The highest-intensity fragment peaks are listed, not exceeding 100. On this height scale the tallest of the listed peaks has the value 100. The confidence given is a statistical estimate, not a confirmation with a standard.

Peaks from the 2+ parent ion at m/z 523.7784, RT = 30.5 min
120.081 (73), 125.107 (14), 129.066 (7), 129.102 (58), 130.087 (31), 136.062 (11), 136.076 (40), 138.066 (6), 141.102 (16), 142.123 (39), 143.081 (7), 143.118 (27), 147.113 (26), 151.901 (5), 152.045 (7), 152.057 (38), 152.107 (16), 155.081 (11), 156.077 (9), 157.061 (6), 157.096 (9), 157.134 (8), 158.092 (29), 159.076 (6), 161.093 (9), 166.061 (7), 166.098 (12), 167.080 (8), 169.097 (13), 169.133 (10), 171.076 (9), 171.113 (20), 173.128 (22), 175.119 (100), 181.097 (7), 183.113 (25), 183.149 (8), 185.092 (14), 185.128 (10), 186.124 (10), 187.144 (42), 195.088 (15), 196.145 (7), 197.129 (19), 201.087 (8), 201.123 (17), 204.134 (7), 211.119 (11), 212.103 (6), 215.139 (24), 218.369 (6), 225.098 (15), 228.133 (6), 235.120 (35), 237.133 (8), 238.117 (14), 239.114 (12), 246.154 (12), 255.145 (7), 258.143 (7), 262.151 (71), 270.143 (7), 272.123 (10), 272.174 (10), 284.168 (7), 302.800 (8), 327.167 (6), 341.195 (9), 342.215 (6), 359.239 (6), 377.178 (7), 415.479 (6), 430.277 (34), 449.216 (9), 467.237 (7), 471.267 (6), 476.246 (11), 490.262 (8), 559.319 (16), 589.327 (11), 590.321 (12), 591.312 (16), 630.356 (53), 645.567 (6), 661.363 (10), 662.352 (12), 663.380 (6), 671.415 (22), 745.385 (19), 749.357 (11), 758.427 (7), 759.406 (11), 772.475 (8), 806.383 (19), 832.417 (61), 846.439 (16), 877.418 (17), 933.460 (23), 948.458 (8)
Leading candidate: LTSDAEALAR (prob. 0.99)
Elemental formula: C43H75N13O17 | Calculated mass: 1045.5404 Da | Backbone bonds with an ion: 9 of 9 | Protein's organism: Proteus mirabilis | Precursor neutral mass: 1045.542 Da | Order taken from the database: none
Identified fragments: 158.092 (y1-NH3), 175.119 (y1), 187.144 (a2), 197.129 (b2-H2O), 215.139 (b2), 246.154 (y2), 272.123 (internal AEA), 342.215 (y3-NH3), 359.239 (y3), 430.277 (y4), 467.237 (y9²⁺), 559.319 (y5), 630.356 (y6), 745.385 (y7), 832.417 (y8), 933.460 (y9)

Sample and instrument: Organisms in this study: Candida albicans and Proteus mirabilis HI4320. Digestion was done with trypsin. Note that the instrument was Q Exactive HF.